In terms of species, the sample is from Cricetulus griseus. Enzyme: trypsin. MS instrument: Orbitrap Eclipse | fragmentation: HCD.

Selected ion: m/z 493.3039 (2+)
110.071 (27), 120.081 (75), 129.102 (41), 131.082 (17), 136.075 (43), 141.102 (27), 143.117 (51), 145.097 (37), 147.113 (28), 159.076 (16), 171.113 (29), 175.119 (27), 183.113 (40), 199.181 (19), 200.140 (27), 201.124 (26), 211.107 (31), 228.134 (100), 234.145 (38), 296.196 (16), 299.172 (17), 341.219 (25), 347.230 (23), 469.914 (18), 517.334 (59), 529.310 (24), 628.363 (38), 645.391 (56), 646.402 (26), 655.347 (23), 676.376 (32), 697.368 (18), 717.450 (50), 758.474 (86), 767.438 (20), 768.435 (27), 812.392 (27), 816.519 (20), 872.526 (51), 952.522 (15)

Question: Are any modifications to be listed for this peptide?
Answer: Modifications to report: none.

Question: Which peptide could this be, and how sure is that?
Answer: {"LNLQGLLSK": "99%"}

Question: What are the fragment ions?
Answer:
b2: 228.134
y7: 758.474
y5: 517.334
y6: 645.391
int(GL-CO): 143.117
y8: 872.526
y1-H2O: 129.102
int(LS-H2O): 183.113
y2: 234.145
y6-NH3: 628.363
b2-NH3: 211.107
int(GL): 171.113
y1: 147.113
a2: 200.140
int(LS): 201.124
b3: 341.219
y3: 347.230
int(LQG): 299.172